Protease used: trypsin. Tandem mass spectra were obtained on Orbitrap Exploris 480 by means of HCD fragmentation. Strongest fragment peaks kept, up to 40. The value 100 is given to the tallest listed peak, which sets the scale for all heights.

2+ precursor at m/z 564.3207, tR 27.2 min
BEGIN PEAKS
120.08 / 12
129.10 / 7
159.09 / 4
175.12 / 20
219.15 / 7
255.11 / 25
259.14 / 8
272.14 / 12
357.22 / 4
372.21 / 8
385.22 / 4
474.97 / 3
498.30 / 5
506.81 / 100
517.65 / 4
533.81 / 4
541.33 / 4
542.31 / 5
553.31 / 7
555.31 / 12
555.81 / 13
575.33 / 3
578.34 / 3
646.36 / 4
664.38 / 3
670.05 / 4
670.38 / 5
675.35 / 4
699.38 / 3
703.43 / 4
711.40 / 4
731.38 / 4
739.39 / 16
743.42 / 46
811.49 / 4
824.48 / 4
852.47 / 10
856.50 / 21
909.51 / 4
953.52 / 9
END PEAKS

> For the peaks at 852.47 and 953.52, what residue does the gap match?
The difference is 101.05, which corresponds to threonine (T), residue mass 101.05.

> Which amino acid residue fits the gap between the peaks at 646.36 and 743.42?
Between the peaks lies a gap of 97.06, matching proline (P), for which the residue mass is 97.05.

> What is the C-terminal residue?
R, that is, arginine.

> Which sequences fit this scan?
{"DRIPAWITR": "very high, 99%"}

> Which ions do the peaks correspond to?
y8++ (506.81), y6 (743.42), b2-NH3 (255.11), y7 (856.50), y1 (175.12), b6 (739.39), parent-NH3++ (555.81), b2 (272.14), parent-H2O++ (555.31), b7 (852.47), b8 (953.52), y2-NH3 (259.14), y6++ (372.21), b5 (553.31), b3 (385.22), a7 (824.48), y5 (646.36), imm(W) (159.09), a3 (357.22), a6 (711.40), y4 (575.33)

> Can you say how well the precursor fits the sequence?
The calculated m/z equals 564.3196; accordingly, the error equals +1.9 ppm.

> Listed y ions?
y1, y4, y5, y6, y7 and y8.

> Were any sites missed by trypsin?
The enzyme failed to cut after R2, giving a count of 1.

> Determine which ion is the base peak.
At m/z 506.81: y8++, corresponding to the last 8 residues (RIPAWITR), charge 2+.